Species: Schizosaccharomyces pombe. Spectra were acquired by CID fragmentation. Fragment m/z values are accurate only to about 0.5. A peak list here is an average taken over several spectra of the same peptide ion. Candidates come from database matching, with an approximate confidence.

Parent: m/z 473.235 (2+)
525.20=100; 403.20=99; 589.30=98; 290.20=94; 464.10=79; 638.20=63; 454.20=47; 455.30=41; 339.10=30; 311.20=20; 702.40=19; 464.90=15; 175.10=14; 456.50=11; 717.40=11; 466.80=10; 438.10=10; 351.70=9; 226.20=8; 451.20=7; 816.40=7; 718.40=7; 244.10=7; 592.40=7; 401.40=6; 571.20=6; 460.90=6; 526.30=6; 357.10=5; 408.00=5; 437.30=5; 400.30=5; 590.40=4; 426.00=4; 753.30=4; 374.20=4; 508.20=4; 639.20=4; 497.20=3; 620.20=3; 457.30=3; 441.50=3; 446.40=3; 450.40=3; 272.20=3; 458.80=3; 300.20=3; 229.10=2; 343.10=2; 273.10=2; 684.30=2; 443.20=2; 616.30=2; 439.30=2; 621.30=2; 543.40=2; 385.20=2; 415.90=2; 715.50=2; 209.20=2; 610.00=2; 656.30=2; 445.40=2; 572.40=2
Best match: ENIDALDR, probability 0.99
Formula: C38H64N12O16 | Monoisotopic mass: 944.4563 Da | Cleavages seen: 6 of 7 | Species: Schizosaccharomyces pombe | Order not fixed by the main ion series: D4-A5
Explained peaks: y1 (175.10); b2-18 (226.20); b2 (244.10); y2 (290.20); b3-18 (339.10); y6(2+) (351.70); b3 (357.10); y3-18 (385.20); y3 (403.20); b4-18 (454.20); precursor-18(2+) (464.10); b5-18 (525.20); y5-18 (571.20); y5 (589.30); y5+i (590.40); b6 (656.30); y6-18 (684.30); y6 (702.40); b7-18 (753.30); y7 (816.40)